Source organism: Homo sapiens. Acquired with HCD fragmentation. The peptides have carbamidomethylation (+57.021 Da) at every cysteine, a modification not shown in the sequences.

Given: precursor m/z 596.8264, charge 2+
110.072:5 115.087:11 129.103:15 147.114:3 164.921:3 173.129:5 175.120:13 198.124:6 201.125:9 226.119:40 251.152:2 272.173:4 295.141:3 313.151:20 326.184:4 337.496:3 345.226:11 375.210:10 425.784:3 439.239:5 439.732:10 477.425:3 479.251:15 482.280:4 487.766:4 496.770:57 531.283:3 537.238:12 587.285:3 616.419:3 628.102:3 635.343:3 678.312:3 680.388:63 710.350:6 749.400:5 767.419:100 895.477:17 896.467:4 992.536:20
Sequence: LSPQSPTHGLR
ID confidence: confident, 99%
Lower-ranked matches: none in contention
Modified residues: none
Elemental formula: C51H85N17O16
Precursor mass error: +1.9 ppm
Matched intensity: 79%
Backbone bonds with an ion: 7 of 10
Protein match: Protein fuzzy homolog (FUZ, Q9BT04)
Residues: 394-404
Measured neutral mass: 1191.638 Da
Fragment annotation: 175.12 (y1), 345.23 (y3), 482.28 (y4), 680.39 (y6), 767.42 (y7), 895.48 (y8), 992.54 (y9), 496.77 (y9^2), 201.13 (b2), 375.21 (y7-H2O^2), 439.24 (y8-H2O^2), 439.73 (y8-NH3^2), 487.77 (y9-H2O^2), 531.28 (y10-H2O^2), 173.13 (a2), 198.12 (PQ-CO internal), 226.12 (PQ internal), 295.14 (SPQ-H2O internal), 313.15 (SPQ internal), 110.07 (imm. H)